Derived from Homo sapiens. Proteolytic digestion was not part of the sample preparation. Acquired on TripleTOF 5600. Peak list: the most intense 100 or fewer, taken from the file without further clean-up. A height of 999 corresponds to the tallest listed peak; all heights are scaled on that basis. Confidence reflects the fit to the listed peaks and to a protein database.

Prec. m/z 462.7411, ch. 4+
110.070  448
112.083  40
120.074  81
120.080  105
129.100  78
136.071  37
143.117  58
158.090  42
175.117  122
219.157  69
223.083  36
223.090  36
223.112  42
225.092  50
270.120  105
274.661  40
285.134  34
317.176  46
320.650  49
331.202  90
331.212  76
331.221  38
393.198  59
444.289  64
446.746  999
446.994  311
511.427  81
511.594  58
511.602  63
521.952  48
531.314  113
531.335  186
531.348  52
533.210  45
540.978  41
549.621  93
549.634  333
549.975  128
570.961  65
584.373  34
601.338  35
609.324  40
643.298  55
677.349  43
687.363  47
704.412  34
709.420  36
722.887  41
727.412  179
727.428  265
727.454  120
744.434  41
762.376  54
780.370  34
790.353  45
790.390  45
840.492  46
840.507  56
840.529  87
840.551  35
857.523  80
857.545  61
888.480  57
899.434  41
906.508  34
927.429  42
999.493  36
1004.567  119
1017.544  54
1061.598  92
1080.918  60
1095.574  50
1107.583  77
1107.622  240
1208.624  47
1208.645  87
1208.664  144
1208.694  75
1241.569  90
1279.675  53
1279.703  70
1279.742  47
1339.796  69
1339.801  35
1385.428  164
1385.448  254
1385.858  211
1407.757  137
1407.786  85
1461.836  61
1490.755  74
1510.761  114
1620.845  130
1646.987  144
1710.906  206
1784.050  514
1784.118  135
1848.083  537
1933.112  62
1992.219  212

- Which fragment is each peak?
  {"110.070": "Imm-H", "120.080": "Imm-F", "158.090": "y1-NH3", "175.117": "y1", "285.134": "b4^2+", "320.650": "b5^2+", "331.212": "y3", "444.289": "y4", "446.746": "precursor-CH4SO^4+", "446.994": "precursor-CH4SO^4+ isotope", "521.952": "y14^3+", "531.335": "y5", "570.961": "y15^3+", "677.349": "b6-CH4SO", "727.428": "y7-NH3", "744.434": "y7", "840.507": "y8-NH3", "857.523": "y8", "927.429": "b8-CH4SO", "1004.567": "y9", "1107.622": "y10", "1208.664": "y11", "1279.703": "y12", "1407.757": "y13", "1510.761": "b14-CH4SO", "1710.906": "y15"}

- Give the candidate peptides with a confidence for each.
  HM(ox)RQATCFLGRSIGVR, secure

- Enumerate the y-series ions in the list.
  y1, y3, y4, y5, y7, y8, y9, y10, y11, y12, y13, y14 and y15.

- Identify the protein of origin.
  Follistatin-related protein 3 (FSTL3, O95633), residues 223 to 238.